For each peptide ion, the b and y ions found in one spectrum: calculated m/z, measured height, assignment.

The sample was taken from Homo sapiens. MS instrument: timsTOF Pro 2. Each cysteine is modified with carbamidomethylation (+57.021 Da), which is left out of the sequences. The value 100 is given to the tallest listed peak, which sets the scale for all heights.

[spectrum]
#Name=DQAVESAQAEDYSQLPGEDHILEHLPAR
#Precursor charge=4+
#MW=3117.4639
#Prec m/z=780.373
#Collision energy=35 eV
244.093 (31%) = b(2)
315.130 (27%) = b(3)
343.209 (88%) = y(3)
414.198 (29%) = b(4)
456.293 (25%) = y(4)
543.241 (22%) = b(5)
630.273 (29%) = b(6)
693.860 (59%) = y(12)++
701.310 (42%) = b(7)
722.394 (14%) = y(6)
742.386 (100%) = y(13)++
798.928 (67%) = y(14)++
829.369 (23%) = b(8)
862.958 (57%) = y(15)++
900.406 (26%) = b(9)
906.474 (53%) = y(16)++
988.005 (48%) = y(17)++
1110.040 (43%) = y(19)++

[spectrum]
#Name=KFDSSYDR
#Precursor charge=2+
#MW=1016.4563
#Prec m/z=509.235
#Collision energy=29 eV
276.171 (28%) = b(2)
290.146 (38%) = y(2)
391.198 (8%) = b(3)
453.209 (30%) = y(3)
478.230 (30%) = b(4)
540.241 (83%) = y(4)
565.262 (8%) = b(5)
627.273 (77%) = y(5)
742.300 (100%) = y(6)
843.352 (15%) = b(7)
889.369 (75%) = y(7)

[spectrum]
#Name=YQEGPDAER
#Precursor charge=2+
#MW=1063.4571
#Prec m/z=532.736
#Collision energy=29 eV
292.129 (35%) = b(2)
375.199 (31%) = y(3)
421.172 (40%) = b(3)
490.226 (29%) = y(4)
587.278 (78%) = y(5)
644.300 (42%) = y(6)
773.342 (100%) = y(7)
901.401 (24%) = y(8)